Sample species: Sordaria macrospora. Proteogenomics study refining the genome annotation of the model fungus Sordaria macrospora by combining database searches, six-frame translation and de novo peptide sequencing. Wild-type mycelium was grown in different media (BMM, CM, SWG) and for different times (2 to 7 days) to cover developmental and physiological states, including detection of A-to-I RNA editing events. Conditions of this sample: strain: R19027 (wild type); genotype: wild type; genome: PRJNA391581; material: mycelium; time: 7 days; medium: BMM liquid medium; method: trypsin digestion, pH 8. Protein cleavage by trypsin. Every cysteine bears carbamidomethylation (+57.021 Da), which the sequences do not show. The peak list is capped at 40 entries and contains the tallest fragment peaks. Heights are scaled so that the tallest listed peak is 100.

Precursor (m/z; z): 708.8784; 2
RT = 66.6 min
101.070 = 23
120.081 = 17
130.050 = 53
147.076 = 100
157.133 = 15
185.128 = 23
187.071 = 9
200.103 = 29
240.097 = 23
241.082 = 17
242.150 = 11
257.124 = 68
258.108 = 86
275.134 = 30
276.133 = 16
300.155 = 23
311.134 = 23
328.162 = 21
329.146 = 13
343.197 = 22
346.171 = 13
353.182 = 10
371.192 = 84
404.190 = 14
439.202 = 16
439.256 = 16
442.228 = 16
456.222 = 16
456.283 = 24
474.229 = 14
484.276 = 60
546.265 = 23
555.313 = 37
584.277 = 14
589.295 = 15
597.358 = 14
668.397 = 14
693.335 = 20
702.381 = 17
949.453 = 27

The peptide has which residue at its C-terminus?
Q = glutamine.

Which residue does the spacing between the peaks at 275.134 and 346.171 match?
The residue matching the gap of 71.037 is alanine (A), residue mass 71.037.

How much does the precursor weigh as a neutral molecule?
The neutral mass is 1415.742 Da, from (m/z − 1.00728) × 2.

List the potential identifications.
IAGEIIAFQQAQQ (0.99)

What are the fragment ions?
immonium Q 101.070, immonium F 120.081, y1-NH3 130.050, y1 147.076, a2 157.133, b2 185.128, int. GE 187.071, int. QA 200.103, b3 242.150, y2-H2O 257.124, y2-NH3 258.108, y2 275.134, int. FQ 276.133, int. GEI 300.155, y3-H2O 328.162, y3-NH3 329.146, a4 343.197, y3 346.171, b4-H2O 353.182, b4 371.192, int. FQQ 404.190, y4-H2O 456.222, a5 456.283, y4 474.229, b5 484.276, b6 597.358, b7 668.397